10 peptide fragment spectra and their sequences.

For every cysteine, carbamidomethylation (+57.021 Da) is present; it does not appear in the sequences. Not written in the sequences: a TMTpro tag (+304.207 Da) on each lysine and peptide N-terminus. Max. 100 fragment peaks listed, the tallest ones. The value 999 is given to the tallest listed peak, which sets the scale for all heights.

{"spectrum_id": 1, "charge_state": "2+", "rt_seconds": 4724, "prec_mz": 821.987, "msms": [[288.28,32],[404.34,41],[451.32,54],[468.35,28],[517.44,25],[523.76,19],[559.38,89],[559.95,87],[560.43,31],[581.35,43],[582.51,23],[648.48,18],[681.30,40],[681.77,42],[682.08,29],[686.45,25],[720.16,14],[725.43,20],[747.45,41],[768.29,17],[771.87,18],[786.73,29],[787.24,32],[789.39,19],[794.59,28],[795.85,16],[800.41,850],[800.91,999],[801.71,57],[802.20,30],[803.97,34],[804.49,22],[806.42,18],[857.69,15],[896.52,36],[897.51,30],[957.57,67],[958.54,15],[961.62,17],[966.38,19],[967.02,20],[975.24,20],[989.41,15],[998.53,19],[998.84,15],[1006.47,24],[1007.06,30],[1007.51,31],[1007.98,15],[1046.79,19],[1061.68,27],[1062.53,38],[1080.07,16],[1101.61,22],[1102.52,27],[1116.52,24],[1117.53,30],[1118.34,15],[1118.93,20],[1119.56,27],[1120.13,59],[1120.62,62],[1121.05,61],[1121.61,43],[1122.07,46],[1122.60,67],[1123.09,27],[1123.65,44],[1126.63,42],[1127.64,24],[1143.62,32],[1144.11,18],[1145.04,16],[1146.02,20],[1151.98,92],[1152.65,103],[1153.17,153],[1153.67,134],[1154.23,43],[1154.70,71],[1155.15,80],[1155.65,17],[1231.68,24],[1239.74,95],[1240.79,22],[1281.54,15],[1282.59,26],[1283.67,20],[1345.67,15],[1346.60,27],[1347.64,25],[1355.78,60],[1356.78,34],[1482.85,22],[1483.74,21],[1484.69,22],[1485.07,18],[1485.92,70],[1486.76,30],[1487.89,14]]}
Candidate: VITEPIPVSDLR - 0.90
Bonds covered: 6 of 11
From protein: Receptor-type tyrosine-protein phosphatase eta (PTPRJ, Q12913)
Taxon: Homo sapiens
Observed mass: 1641.959 Da
Order not fixed by the main ion series: T3-E4, P5-I6, P7-V8, S9-D10, L11-R12
Fragment matches: 288.28 y2, 404.34 b1, 517.44 b2, 686.45 y6, 747.45 b4, 896.52 y8, 957.57 b6, 958.54 b6 iso1, 1007.51 y9-18, 1126.63 y10, 1127.64 y10 iso1, 1153.67 b8, 1239.74 y11, 1355.78 b10, 1356.78 b10 iso1

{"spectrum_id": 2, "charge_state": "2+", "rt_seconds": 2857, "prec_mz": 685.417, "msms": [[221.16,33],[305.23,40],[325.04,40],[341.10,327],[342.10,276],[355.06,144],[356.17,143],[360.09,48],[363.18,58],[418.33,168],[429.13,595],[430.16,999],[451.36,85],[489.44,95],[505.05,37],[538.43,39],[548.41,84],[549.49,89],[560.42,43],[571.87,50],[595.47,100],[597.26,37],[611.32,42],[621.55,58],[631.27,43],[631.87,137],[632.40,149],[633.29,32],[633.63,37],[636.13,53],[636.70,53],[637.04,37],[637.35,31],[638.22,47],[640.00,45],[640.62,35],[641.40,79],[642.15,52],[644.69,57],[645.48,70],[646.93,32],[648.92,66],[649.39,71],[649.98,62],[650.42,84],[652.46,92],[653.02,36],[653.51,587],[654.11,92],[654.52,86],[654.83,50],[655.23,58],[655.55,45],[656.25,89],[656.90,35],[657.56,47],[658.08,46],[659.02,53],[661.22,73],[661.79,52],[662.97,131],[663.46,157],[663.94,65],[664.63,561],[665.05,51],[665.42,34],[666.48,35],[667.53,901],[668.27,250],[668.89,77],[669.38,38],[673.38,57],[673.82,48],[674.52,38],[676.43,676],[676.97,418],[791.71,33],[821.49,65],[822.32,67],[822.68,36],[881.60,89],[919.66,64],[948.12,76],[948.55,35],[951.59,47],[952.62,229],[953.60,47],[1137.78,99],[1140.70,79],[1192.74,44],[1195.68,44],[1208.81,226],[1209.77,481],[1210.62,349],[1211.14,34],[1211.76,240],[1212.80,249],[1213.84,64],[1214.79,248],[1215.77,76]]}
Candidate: LAANTGSK - 0.90
Bonds covered: 6 of 7
From protein: Dimethyladenosine transferase 1, mitochondrial (TFB1M, Q8WVM0)
Taxon: Homo sapiens
Observed mass: 1368.819 Da
Order not fixed by the main ion series: N4-T5
Fragment matches: 418.33 b1, 451.36 y1, 489.44 b2, 538.43 y2, 560.42 b3, 595.47 y3, 676.43 p-18^2, 881.60 y6, 919.66 b7, 952.62 y7, 953.60 y7 iso1

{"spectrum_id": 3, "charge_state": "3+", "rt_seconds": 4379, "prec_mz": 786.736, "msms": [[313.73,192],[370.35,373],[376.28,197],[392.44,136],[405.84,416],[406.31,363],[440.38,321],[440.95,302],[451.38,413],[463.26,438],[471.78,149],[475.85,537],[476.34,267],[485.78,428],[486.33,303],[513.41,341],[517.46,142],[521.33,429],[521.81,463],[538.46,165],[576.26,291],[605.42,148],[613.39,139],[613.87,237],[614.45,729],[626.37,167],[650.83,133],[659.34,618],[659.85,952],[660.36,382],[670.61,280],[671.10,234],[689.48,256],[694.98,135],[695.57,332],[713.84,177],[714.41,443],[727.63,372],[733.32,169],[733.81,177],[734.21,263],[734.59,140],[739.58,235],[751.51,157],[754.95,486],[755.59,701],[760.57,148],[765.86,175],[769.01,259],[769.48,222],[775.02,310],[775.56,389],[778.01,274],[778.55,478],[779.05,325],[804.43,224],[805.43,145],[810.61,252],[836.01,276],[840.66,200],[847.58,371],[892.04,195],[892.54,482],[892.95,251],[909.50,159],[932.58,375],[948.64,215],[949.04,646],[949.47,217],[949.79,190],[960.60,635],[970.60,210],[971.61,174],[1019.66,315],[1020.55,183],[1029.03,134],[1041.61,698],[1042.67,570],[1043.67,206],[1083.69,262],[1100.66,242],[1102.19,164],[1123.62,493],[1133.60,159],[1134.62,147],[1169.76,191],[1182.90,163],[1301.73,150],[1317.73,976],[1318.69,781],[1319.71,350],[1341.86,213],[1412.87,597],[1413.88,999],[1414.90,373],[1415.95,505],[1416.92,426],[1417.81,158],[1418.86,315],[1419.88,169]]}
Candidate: AHILACAPSNSGADLLCQR - 0.99
Bonds covered: 14 of 18
From protein: Helicase MOV-10 (MOV10, Q9HCE1)
Taxon: Homo sapiens
Observed mass: 2357.186 Da
Order not fixed by the main ion series: P8-S9, G12-A13, C17-R19
Fragment matches: 313.73 b3^2, 370.35 b4^2, 376.28 b1, 405.84 b5^2, 463.26 y3, 485.78 b6^2, 513.41 b2, 521.33 b7^2, 576.26 y4, 613.39 b9^2, 626.37 b3, 659.34 y12^2, 670.61 b10^2, 689.48 y5, 694.98 y13^2, 713.84 b11^2, 739.58 b4, 769.01 b13-18^2, 775.02 y14^2, 778.01 b13^2, 804.43 y6, 805.43 y6 iso1, 810.61 b5 or y15^2, 892.04 b15^2, 932.58 y8, 948.64 b16^2, 970.60 b6, 1019.66 y9, 1020.55 y9 iso1, 1041.61 b7, 1042.67 b7 iso1, 1083.69 b18-18^2, 1133.60 y10, 1317.73 y12, 1318.69 y12 iso1

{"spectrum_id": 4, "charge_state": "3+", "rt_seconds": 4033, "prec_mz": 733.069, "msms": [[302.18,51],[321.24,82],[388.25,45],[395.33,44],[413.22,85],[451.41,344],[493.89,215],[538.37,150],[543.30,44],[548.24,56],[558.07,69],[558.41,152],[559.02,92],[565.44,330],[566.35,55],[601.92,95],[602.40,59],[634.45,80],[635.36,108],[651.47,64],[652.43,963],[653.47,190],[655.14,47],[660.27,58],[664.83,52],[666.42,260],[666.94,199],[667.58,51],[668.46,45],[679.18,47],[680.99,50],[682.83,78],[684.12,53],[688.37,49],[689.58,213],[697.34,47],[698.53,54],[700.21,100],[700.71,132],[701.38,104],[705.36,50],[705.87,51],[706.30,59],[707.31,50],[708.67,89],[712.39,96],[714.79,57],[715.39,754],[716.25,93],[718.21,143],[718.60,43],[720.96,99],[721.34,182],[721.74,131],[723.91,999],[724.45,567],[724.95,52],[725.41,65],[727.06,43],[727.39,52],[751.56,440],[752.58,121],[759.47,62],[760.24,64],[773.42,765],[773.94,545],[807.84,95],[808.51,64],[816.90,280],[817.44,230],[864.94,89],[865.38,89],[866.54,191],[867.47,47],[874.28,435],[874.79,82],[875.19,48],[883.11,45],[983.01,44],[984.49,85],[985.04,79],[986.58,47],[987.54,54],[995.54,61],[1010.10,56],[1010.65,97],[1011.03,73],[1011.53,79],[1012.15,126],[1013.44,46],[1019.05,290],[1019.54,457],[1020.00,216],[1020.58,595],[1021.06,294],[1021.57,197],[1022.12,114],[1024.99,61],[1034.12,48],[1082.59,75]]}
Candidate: RISPVEESEDVSNK - 0.99
Bonds covered: 8 of 13
From protein: Syndecan-4 (SDC4, P31431)
Taxon: Homo sapiens
Observed mass: 2196.185 Da
Order not fixed by the main ion series: R1-E6
Fragment matches: 451.41 y1, 493.89 b6^2, 558.41 b7^2, 565.44 y2, 566.35 y2 iso1, 601.92 b8^2, 634.45 y3-18, 652.43 y3, 653.47 y3 iso1, 666.42 b9^2, 723.91 b10^2, 751.56 y4, 752.58 y4 iso1, 773.42 b11^2, 816.90 b12^2, 866.54 y5, 867.47 y5 iso1, 874.28 b13^2, 986.58 b6, 995.54 y6, 1082.59 y7

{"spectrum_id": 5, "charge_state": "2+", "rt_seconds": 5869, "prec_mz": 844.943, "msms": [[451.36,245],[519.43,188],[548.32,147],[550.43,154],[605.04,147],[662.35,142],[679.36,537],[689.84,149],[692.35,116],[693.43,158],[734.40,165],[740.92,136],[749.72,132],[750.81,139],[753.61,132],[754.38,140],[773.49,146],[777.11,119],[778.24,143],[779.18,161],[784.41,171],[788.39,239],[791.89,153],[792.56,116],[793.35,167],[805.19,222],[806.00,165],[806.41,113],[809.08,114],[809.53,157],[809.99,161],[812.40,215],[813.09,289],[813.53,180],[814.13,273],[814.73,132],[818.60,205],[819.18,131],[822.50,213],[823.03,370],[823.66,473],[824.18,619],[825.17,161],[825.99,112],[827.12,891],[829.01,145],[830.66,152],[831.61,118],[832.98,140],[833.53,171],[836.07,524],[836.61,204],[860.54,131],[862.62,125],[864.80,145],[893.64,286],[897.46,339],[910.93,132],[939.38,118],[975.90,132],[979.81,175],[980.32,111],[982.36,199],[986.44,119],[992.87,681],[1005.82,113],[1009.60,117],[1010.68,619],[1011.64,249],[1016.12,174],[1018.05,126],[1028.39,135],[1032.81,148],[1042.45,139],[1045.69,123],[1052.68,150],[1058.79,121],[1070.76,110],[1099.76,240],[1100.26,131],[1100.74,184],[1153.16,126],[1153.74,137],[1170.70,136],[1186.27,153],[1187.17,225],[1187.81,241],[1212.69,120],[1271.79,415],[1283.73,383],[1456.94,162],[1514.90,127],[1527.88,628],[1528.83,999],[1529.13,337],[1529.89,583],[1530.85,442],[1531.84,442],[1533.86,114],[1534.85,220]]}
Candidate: TACFLLPMFER - 0.90
Bonds covered: 8 of 10
From protein: ATP-dependent RNA helicase DDX54 (DDX54, Q8TDD1)
Taxon: Homo sapiens
Observed mass: 1687.871 Da
Order not fixed by the main ion series: P7-M8, F9-E10
Fragment matches: 451.36 y3, 662.35 y5-17, 679.36 y5, 784.41 b4, 792.56 y6, 836.07 p-18^2, 897.46 b5, 1010.68 b6, 1011.64 b6 iso1, 1052.68 y8, 1212.69 y9, 1283.73 y10, 1514.90 b10

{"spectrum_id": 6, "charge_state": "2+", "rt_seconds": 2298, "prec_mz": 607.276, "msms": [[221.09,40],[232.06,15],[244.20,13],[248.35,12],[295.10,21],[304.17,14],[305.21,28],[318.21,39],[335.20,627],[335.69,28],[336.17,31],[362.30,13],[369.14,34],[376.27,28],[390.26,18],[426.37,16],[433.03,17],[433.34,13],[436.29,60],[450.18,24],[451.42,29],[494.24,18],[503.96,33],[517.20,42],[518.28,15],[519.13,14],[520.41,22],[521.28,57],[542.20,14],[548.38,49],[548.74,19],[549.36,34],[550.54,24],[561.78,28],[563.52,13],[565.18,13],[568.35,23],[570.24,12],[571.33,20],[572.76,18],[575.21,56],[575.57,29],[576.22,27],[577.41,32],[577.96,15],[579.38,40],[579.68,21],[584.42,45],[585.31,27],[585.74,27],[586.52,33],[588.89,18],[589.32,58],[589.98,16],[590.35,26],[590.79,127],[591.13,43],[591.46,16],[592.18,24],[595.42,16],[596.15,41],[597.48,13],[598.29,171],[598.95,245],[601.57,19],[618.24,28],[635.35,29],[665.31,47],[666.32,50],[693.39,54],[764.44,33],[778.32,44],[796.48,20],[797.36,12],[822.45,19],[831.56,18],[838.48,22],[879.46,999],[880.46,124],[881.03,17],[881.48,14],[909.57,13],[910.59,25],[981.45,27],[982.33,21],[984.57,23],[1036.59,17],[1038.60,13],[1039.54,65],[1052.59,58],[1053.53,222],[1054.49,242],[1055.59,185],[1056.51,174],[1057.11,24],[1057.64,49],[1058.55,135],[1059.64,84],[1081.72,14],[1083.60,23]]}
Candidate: MCPADCR - 0.99
Bonds covered: 6 of 6
From protein: Tenascin-X (TNXB, P22105)
Taxon: Homo sapiens
Observed mass: 1212.537 Da
Order not fixed by the main ion series: none
Fragment matches: 318.21 y2-17, 335.20 y2, 436.29 b1, 450.18 y3, 521.28 y4, 568.35 a2, 598.29 p-18^2, 618.24 y5, 665.31 a3, 693.39 b3, 764.44 b4, 778.32 y6, 879.46 b5, 880.46 b5 iso1, 1039.54 b6

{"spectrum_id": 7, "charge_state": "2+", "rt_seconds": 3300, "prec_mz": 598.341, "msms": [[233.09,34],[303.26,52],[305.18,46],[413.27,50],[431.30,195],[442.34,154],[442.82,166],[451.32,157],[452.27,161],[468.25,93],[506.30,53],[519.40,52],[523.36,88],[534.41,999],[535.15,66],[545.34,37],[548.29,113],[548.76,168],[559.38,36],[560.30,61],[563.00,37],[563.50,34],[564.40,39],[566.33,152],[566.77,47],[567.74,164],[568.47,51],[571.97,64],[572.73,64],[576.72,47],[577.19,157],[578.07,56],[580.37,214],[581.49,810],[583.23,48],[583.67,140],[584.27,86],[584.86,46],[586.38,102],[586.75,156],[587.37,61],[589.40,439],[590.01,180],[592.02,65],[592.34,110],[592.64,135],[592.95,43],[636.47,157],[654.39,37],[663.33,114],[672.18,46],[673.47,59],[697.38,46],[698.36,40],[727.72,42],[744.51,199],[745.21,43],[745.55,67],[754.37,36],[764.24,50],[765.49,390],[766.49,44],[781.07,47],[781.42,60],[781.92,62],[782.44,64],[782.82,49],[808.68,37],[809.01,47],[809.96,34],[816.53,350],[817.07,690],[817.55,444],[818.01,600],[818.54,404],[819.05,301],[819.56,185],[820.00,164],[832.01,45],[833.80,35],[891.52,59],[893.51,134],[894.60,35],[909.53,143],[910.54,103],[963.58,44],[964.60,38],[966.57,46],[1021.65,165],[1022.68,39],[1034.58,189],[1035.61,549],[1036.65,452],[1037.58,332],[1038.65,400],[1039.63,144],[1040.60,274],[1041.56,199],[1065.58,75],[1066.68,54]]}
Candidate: FALEQQR - 0.90
Bonds covered: 6 of 6
From protein: Nucleolar protein 14 (NOP14, P78316)
Taxon: Homo sapiens
Observed mass: 1194.667 Da
Order not fixed by the main ion series: none
Fragment matches: 303.26 y2, 413.27 y3-18, 431.30 y3, 452.27 b1, 523.36 b2, 560.30 y4, 589.40 p-18^2, 636.47 b3, 673.47 y5, 744.51 y6, 765.49 b4, 766.49 b4 iso1, 893.51 b5, 894.60 b5 iso1, 1021.65 b6, 1022.68 b6 iso1

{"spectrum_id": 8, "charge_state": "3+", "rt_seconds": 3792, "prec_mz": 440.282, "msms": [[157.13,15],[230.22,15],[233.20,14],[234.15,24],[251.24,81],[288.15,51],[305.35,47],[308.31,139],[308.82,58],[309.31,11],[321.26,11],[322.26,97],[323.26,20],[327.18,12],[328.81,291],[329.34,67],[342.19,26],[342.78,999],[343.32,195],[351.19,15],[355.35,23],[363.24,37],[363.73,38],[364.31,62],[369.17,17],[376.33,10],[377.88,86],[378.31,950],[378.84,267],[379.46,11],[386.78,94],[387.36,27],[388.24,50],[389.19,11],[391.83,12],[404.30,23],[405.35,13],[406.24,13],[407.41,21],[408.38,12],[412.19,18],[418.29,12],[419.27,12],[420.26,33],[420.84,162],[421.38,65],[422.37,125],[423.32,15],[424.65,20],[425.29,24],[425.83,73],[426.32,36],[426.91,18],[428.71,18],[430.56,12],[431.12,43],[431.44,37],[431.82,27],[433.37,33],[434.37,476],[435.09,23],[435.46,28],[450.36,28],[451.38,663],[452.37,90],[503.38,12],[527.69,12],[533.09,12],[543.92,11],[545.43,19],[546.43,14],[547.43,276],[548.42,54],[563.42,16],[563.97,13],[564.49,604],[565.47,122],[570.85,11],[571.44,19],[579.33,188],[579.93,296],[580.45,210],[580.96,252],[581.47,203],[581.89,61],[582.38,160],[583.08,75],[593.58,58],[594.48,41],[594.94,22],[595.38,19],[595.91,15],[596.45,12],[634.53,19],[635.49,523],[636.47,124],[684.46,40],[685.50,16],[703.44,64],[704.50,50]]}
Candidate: GPQPALK - 0.95
Bonds covered: 3 of 6
From protein: Protein phosphatase Slingshot homolog 3 (SSH3, Q8TE77)
Taxon: Homo sapiens
Observed mass: 1317.824 Da
Order not fixed by the main ion series: G1-P4
Fragment matches: 342.78 b4^2, 378.31 b5^2, 451.38 y1, 452.37 y1 iso1, 547.43 y2-17, 548.42 y2-17 iso1, 564.49 y2, 565.47 y2 iso1, 635.49 y3, 636.47 y3 iso1, 684.46 b4, 685.50 b4 iso1

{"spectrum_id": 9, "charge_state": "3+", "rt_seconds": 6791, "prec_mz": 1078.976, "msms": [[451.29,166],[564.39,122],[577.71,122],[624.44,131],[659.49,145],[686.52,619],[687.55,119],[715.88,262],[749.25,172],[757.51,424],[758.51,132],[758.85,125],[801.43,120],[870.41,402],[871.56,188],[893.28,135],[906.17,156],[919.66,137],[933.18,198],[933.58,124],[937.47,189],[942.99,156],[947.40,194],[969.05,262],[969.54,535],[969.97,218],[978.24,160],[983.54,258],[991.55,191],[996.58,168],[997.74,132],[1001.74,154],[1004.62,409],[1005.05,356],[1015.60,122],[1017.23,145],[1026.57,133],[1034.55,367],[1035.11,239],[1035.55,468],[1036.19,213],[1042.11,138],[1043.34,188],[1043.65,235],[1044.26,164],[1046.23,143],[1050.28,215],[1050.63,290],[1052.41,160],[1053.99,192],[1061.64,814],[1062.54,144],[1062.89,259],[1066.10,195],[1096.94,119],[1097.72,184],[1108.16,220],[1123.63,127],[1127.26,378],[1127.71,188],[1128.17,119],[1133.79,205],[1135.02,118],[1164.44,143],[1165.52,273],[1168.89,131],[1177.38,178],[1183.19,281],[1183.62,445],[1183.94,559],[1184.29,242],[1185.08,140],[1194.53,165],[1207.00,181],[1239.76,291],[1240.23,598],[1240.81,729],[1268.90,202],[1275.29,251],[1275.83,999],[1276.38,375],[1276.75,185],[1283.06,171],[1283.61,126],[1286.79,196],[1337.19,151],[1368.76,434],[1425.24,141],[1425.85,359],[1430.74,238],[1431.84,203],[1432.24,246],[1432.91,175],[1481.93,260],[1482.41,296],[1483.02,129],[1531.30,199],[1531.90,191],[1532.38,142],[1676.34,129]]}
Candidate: M(ox)EAPAELLAALPALATALALLLAWLLVR - 0.90
Bonds covered: 10 of 27
From protein: Matrix-remodeling-associated protein 7 (MXRA7, P84157)
Taxon: Homo sapiens
Observed mass: 3233.906 Da
Order not fixed by the main ion series: M1-P4, A5-L11, P12-A17, L25-R28
Fragment matches: 686.52 y5, 687.55 y5 iso1, 749.25 b4, 757.51 y6, 758.51 y6 iso1, 870.41 y7, 871.56 y7 iso1, 978.24 b17^2, 983.54 y8, 1034.55 b18^2, 1096.94 y9, 1183.62 b21^2, 1239.76 b22^2, 1275.29 b23^2, 1368.76 b24^2, 1430.74 b11, 1431.84 b11 iso1

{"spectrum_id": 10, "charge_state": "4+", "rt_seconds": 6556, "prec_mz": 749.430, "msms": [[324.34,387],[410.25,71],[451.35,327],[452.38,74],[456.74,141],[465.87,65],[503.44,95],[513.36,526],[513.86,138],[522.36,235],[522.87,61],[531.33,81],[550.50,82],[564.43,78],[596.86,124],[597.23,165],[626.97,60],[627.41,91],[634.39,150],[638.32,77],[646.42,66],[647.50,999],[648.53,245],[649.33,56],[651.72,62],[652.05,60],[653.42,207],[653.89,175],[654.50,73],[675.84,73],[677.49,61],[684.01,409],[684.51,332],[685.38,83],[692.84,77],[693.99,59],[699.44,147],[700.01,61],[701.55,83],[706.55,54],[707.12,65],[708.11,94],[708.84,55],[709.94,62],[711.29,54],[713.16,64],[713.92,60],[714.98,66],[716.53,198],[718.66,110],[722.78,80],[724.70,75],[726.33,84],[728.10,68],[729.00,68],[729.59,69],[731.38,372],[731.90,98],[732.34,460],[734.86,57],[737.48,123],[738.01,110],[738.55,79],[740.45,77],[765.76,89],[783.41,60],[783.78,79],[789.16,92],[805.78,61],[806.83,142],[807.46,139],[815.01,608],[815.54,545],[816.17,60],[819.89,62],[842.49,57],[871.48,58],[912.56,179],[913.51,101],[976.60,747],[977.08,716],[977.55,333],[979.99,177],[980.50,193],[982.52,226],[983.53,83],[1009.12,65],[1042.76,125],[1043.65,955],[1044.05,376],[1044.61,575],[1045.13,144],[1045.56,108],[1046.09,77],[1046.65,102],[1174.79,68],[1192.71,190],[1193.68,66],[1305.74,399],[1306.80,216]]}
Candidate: VVPNESIPIIPIPDDMEAIPVK - 0.90
Bonds covered: 9 of 21
From protein: Receptor-type tyrosine-protein phosphatase gamma (PTPRG, P23470)
Taxon: Homo sapiens
Observed mass: 2993.691 Da
Order not fixed by the main ion series: V1-V2, P3-I7, P8-I9, P13-I19
Fragment matches: 324.34 y3^2, 451.35 y1, 452.38 y1 iso1, 503.44 b2, 550.50 y2, 647.50 y3, 648.53 y3 iso1, 732.34 b11^2, 789.16 b12^2, 815.01 y12^2, 871.48 y13^2, 912.56 b6-18, 913.51 b6-18 iso1, 976.60 y15^2, 1043.65 b7, 1174.79 b19^2

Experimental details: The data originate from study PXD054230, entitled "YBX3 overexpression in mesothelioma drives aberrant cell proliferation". Species: Homo sapiens. The study examines changes in RNA-binding proteins in malignant pleural mesothelioma using orthogonal organic phase separation (OOPS). Interfaces (RNA-bound proteins) and inputs (total proteome) of three patient-derived mesothelioma cell lines and healthy primary control cells grown under standard conditions were TMT-multiplexed and analysed, with each deposited result covering all cell lines. Protease used: trypsin. Instrument: Orbitrap Fusion Lumos (fragmentation by CID). Low-resolution MS/MS; allow 0.5 m/z on fragment masses.